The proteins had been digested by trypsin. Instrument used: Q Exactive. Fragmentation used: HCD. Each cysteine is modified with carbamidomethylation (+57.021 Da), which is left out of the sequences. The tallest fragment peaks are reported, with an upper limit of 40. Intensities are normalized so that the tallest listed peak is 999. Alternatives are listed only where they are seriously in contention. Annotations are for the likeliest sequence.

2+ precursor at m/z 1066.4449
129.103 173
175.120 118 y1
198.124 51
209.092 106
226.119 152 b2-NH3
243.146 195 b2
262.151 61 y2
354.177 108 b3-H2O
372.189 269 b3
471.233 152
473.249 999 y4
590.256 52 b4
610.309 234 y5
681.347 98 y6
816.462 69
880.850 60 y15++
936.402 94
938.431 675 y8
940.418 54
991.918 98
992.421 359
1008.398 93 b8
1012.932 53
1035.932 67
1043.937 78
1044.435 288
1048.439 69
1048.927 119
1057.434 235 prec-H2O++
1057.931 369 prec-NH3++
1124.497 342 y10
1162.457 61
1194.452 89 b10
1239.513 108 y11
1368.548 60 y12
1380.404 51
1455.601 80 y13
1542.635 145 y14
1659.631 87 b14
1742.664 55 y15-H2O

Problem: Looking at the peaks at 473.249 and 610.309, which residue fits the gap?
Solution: The gap equals 137.060 and corresponds to histidine (H), which has a residue mass of 137.059.

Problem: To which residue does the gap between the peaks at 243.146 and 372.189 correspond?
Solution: Difference 129.043, in line with glutamate (E) (residue mass 129.043).

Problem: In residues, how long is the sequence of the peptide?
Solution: Residues: 18.

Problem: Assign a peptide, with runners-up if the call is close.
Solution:
1) NKEW(diox)SSEDGEPCAHPNSR (confidence 90%)

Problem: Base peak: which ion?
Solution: That peak, m/z 473.249, is y4: the last 4 residues (PNSR), charge 1+.

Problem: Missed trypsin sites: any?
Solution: The sequence shows 1: after K2.

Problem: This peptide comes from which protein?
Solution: Phosphoenolpyruvate carboxykinase, cytosolic [GTP] (PCK1, P35558), residues 388 to 405.

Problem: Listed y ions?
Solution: y1, y2, y4, y5, y6, y8, y10, y11, y12, y13, y14 and y15.